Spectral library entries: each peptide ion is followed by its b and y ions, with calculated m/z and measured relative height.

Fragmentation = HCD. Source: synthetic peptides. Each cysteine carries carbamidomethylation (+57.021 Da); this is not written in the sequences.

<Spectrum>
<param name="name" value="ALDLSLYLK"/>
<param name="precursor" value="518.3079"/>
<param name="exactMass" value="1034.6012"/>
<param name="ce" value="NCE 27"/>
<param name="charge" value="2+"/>
<ms2>
  <ion mz="147.1128" intensity="56" ion="y1"/>
  <ion mz="185.1284" intensity="287" ion="b2"/>
  <ion mz="260.1969" intensity="49" ion="y2"/>
  <ion mz="300.1554" intensity="225" ion="b3"/>
  <ion mz="368.7338" intensity="2" ion="y6(2+)"/>
  <ion mz="413.2395" intensity="22" ion="b4"/>
  <ion mz="423.2602" intensity="96" ion="y3"/>
  <ion mz="482.7893" intensity="38" ion="y8(2+)"/>
  <ion mz="500.2715" intensity="29" ion="b5"/>
  <ion mz="536.3442" intensity="85" ion="y4"/>
  <ion mz="613.3555" intensity="10" ion="b6"/>
  <ion mz="623.3763" intensity="261" ion="y5"/>
  <ion mz="736.4603" intensity="193" ion="y6"/>
  <ion mz="776.4189" intensity="10" ion="b7"/>
  <ion mz="851.4873" intensity="999" ion="y7"/>
  <ion mz="889.5029" intensity="7" ion="b8"/>
  <ion mz="964.5714" intensity="47" ion="y8"/>
</ms2>
</Spectrum>

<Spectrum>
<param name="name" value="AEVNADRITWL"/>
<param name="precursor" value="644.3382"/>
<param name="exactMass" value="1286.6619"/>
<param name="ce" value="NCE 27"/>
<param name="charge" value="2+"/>
<ms2>
  <ion mz="132.1019" intensity="155" ion="y1"/>
  <ion mz="201.0870" intensity="999" ion="b2"/>
  <ion mz="300.1554" intensity="196" ion="b3"/>
  <ion mz="318.1812" intensity="622" ion="y2"/>
  <ion mz="378.6854" intensity="15" ion="b7(2+)"/>
  <ion mz="414.1983" intensity="57" ion="b4"/>
  <ion mz="419.2289" intensity="101" ion="y3"/>
  <ion mz="435.2274" intensity="18" ion="b8(2+)"/>
  <ion mz="485.2354" intensity="71" ion="b5"/>
  <ion mz="485.7513" intensity="94" ion="b9(2+)"/>
  <ion mz="494.7642" intensity="15" ion="y8(2+)"/>
  <ion mz="532.3130" intensity="15" ion="y4"/>
  <ion mz="544.2984" intensity="111" ion="y9(2+)"/>
  <ion mz="578.7909" intensity="55" ion="b10(2+)"/>
  <ion mz="600.2624" intensity="5" ion="b6"/>
  <ion mz="608.8196" intensity="7" ion="y10(2+)"/>
  <ion mz="688.4141" intensity="67" ion="y5"/>
  <ion mz="756.3635" intensity="110" ion="b7"/>
  <ion mz="803.4410" intensity="246" ion="y6"/>
  <ion mz="869.4476" intensity="246" ion="b8"/>
  <ion mz="874.4781" intensity="322" ion="y7"/>
  <ion mz="970.4952" intensity="822" ion="b9"/>
  <ion mz="988.5211" intensity="723" ion="y8"/>
  <ion mz="1087.5895" intensity="372" ion="y9"/>
  <ion mz="1156.5746" intensity="126" ion="b10"/>
  <ion mz="1216.6321" intensity="7" ion="y10"/>
</ms2>
</Spectrum>

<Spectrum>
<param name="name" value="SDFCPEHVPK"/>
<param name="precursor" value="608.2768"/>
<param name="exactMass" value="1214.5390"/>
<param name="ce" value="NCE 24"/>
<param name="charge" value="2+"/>
<ms2>
  <ion mz="147.1128" intensity="29" ion="y1"/>
  <ion mz="203.0663" intensity="117" ion="b2"/>
  <ion mz="244.1656" intensity="598" ion="y2"/>
  <ion mz="343.2340" intensity="111" ion="y3"/>
  <ion mz="350.1347" intensity="217" ion="b3"/>
  <ion mz="353.6978" intensity="11" ion="y6(2+)"/>
  <ion mz="433.7131" intensity="162" ion="y7(2+)"/>
  <ion mz="480.2929" intensity="53" ion="y4"/>
  <ion mz="486.6976" intensity="8" ion="b8(2+)"/>
  <ion mz="507.2473" intensity="886" ion="y8(2+)"/>
  <ion mz="510.1653" intensity="174" ion="b4"/>
  <ion mz="535.2240" intensity="9" ion="b9(2+)"/>
  <ion mz="564.7607" intensity="101" ion="y9(2+)"/>
  <ion mz="607.2181" intensity="7" ion="b5"/>
  <ion mz="609.3355" intensity="25" ion="y5"/>
  <ion mz="706.3882" intensity="999" ion="y6"/>
  <ion mz="736.2607" intensity="22" ion="b6"/>
  <ion mz="866.4189" intensity="259" ion="y7"/>
  <ion mz="873.3196" intensity="125" ion="b7"/>
  <ion mz="972.3880" intensity="423" ion="b8"/>
  <ion mz="1013.4873" intensity="91" ion="y8"/>
  <ion mz="1069.4408" intensity="13" ion="b9"/>
</ms2>
</Spectrum>

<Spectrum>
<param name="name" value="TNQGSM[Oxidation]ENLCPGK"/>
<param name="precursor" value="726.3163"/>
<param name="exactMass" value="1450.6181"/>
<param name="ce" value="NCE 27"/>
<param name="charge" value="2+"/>
<ms2>
  <ion mz="147.1128" intensity="41" ion="y1"/>
  <ion mz="204.1343" intensity="58" ion="y2"/>
  <ion mz="216.0979" intensity="163" ion="b2"/>
  <ion mz="301.1870" intensity="999" ion="y3"/>
  <ion mz="344.1565" intensity="89" ion="b3"/>
  <ion mz="401.1779" intensity="39" ion="b4"/>
  <ion mz="461.2177" intensity="288" ion="y4"/>
  <ion mz="488.2100" intensity="13" ion="b5"/>
  <ion mz="526.2310" intensity="7" ion="y9(2+)"/>
  <ion mz="574.3018" intensity="64" ion="y5"/>
  <ion mz="618.7710" intensity="300" ion="y11(2+)"/>
  <ion mz="635.2454" intensity="9" ion="b6"/>
  <ion mz="675.7925" intensity="55" ion="y12(2+)"/>
  <ion mz="688.3447" intensity="83" ion="y6"/>
  <ion mz="764.2880" intensity="15" ion="b7"/>
  <ion mz="817.3873" intensity="89" ion="y7"/>
  <ion mz="878.3309" intensity="16" ion="b8"/>
  <ion mz="964.4227" intensity="83" ion="y8"/>
  <ion mz="991.4149" intensity="70" ion="b9"/>
  <ion mz="1051.4547" intensity="114" ion="y9"/>
  <ion mz="1108.4762" intensity="410" ion="y10"/>
  <ion mz="1151.4456" intensity="118" ion="b10"/>
  <ion mz="1236.5348" intensity="84" ion="y11"/>
</ms2>
</Spectrum>

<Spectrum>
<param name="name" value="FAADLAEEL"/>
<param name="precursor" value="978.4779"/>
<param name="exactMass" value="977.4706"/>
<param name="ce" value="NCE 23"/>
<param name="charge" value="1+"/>
<ms2>
  <ion mz="132.1019" intensity="6" ion="y1"/>
  <ion mz="219.1128" intensity="27" ion="b2"/>
  <ion mz="290.1499" intensity="29" ion="b3"/>
  <ion mz="390.1871" intensity="43" ion="y3"/>
  <ion mz="405.1768" intensity="199" ion="b4"/>
  <ion mz="461.2242" intensity="64" ion="y4"/>
  <ion mz="518.2609" intensity="536" ion="b5"/>
  <ion mz="574.3083" intensity="109" ion="y5"/>
  <ion mz="589.2980" intensity="703" ion="b6"/>
  <ion mz="689.3352" intensity="68" ion="y6"/>
  <ion mz="718.3406" intensity="825" ion="b7"/>
  <ion mz="760.3723" intensity="102" ion="y7"/>
  <ion mz="831.4094" intensity="19" ion="y8"/>
  <ion mz="847.3832" intensity="999" ion="b8"/>
</ms2>
</Spectrum>

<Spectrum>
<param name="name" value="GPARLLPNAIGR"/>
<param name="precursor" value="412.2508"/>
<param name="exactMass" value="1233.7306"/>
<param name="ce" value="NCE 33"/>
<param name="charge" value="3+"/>
<ms2>
  <ion mz="155.0815" intensity="553" ion="b2"/>
  <ion mz="175.1190" intensity="680" ion="y1"/>
  <ion mz="226.1186" intensity="313" ion="b3"/>
  <ion mz="232.1404" intensity="582" ion="y2"/>
  <ion mz="314.1823" intensity="550" ion="y6(2+)"/>
  <ion mz="345.2245" intensity="452" ion="y3"/>
  <ion mz="382.2197" intensity="366" ion="b4"/>
  <ion mz="416.2616" intensity="699" ion="y4"/>
  <ion mz="495.3038" intensity="297" ion="b5"/>
  <ion mz="530.3045" intensity="721" ion="y5"/>
  <ion mz="540.8354" intensity="231" ion="y10(2+)"/>
  <ion mz="608.3879" intensity="782" ion="b6"/>
  <ion mz="627.3573" intensity="999" ion="y6"/>
</ms2>
</Spectrum>

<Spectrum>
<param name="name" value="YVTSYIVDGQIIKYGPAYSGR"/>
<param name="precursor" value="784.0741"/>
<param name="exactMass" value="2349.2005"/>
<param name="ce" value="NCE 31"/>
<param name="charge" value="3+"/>
<ms2>
  <ion mz="175.1190" intensity="172" ion="y1"/>
  <ion mz="263.1390" intensity="704" ion="b2"/>
  <ion mz="319.1725" intensity="85" ion="y3"/>
  <ion mz="364.1867" intensity="174" ion="b3"/>
  <ion mz="499.7563" intensity="129" ion="y9(2+)"/>
  <ion mz="556.2984" intensity="86" ion="y10(2+)"/>
  <ion mz="650.3256" intensity="250" ion="y6"/>
  <ion mz="705.3804" intensity="429" ion="y13(2+)"/>
  <ion mz="707.3471" intensity="561" ion="y7"/>
  <ion mz="762.8939" intensity="395" ion="y14(2+)"/>
  <ion mz="812.4281" intensity="640" ion="y15(2+)"/>
  <ion mz="868.9702" intensity="562" ion="y16(2+)"/>
  <ion mz="870.4105" intensity="593" ion="y8"/>
  <ion mz="950.5018" intensity="357" ion="y17(2+)"/>
  <ion mz="994.0178" intensity="510" ion="y18(2+)"/>
  <ion mz="998.4829" intensity="445" ion="b9"/>
  <ion mz="998.5054" intensity="445" ion="y9"/>
  <ion mz="1044.5416" intensity="999" ion="y19(2+)"/>
  <ion mz="1111.5895" intensity="383" ion="y10"/>
  <ion mz="1224.6736" intensity="142" ion="y11"/>
  <ion mz="1524.7805" intensity="95" ion="y14"/>
</ms2>
</Spectrum>

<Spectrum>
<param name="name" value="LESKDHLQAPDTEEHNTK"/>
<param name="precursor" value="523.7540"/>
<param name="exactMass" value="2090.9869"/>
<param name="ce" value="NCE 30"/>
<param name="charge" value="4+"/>
<ms2>
  <ion mz="147.1128" intensity="26" ion="y1"/>
  <ion mz="243.1339" intensity="260" ion="b2"/>
  <ion mz="248.1605" intensity="18" ion="y2"/>
  <ion mz="250.1348" intensity="42" ion="y4(2+)"/>
  <ion mz="314.6561" intensity="77" ion="y5(2+)"/>
  <ion mz="330.1660" intensity="11" ion="b3"/>
  <ion mz="355.6770" intensity="49" ion="b6(2+)"/>
  <ion mz="357.4965" intensity="30" ion="y9(3+)"/>
  <ion mz="362.2034" intensity="55" ion="y3"/>
  <ion mz="379.1774" intensity="11" ion="y6(2+)"/>
  <ion mz="412.2191" intensity="47" ion="b7(2+)"/>
  <ion mz="423.8617" intensity="10" ion="y11(3+)"/>
  <ion mz="429.7012" intensity="214" ion="y7(2+)"/>
  <ion mz="461.5564" intensity="57" ion="y12(3+)"/>
  <ion mz="476.2484" intensity="61" ion="b8(2+)"/>
  <ion mz="487.2147" intensity="15" ion="y8(2+)"/>
  <ion mz="499.2623" intensity="119" ion="y4"/>
  <ion mz="507.2427" intensity="25" ion="y13(3+)"/>
  <ion mz="511.7669" intensity="125" ion="b9(2+)"/>
  <ion mz="535.7411" intensity="328" ion="y9(2+)"/>
  <ion mz="545.5850" intensity="19" ion="y14(3+)"/>
  <ion mz="571.2596" intensity="167" ion="y10(2+)"/>
  <ion mz="577.6042" intensity="16" ion="b15(3+)"/>
  <ion mz="588.2833" intensity="46" ion="y15(3+)"/>
  <ion mz="615.6185" intensity="21" ion="b16(3+)"/>
  <ion mz="617.2940" intensity="999" ion="y16(3+)"/>
  <ion mz="617.8068" intensity="154" ion="b11(2+)"/>
  <ion mz="628.3049" intensity="115" ion="y5"/>
  <ion mz="635.2889" intensity="105" ion="y11(2+)"/>
  <ion mz="649.3011" intensity="41" ion="b17(3+)"/>
  <ion mz="660.3082" intensity="310" ion="y17(3+)"/>
  <ion mz="668.3306" intensity="64" ion="b12(2+)"/>
  <ion mz="691.8309" intensity="35" ion="y12(2+)"/>
  <ion mz="710.3468" intensity="116" ion="b6"/>
  <ion mz="732.8519" intensity="38" ion="b13(2+)"/>
  <ion mz="757.3475" intensity="43" ion="y6"/>
  <ion mz="760.3604" intensity="18" ion="y13(2+)"/>
  <ion mz="817.8739" intensity="24" ion="y14(2+)"/>
  <ion mz="823.4308" intensity="16" ion="b7"/>
  <ion mz="858.3952" intensity="38" ion="y7"/>
  <ion mz="951.4894" intensity="12" ion="b8"/>
  <ion mz="973.4221" intensity="18" ion="y8"/>
  <ion mz="1022.5266" intensity="13" ion="b9"/>
  <ion mz="1070.4749" intensity="75" ion="y9"/>
</ms2>
</Spectrum>

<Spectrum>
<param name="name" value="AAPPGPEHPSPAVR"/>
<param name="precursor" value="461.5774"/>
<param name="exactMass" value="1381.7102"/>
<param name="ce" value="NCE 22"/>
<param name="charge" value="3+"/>
<ms2>
  <ion mz="143.0815" intensity="126" ion="b2"/>
  <ion mz="175.1190" intensity="8" ion="y1"/>
  <ion mz="221.6423" intensity="9" ion="y4(2+)"/>
  <ion mz="240.1343" intensity="51" ion="b3"/>
  <ion mz="313.6847" intensity="266" ion="y6(2+)"/>
  <ion mz="442.2773" intensity="123" ion="y4"/>
  <ion mz="495.2618" intensity="11" ion="y9(2+)"/>
  <ion mz="523.7725" intensity="71" ion="y10(2+)"/>
  <ion mz="529.3093" intensity="12" ion="y5"/>
  <ion mz="572.2989" intensity="830" ion="y11(2+)"/>
  <ion mz="620.8253" intensity="999" ion="y12(2+)"/>
  <ion mz="626.3621" intensity="70" ion="y6"/>
</ms2>
</Spectrum>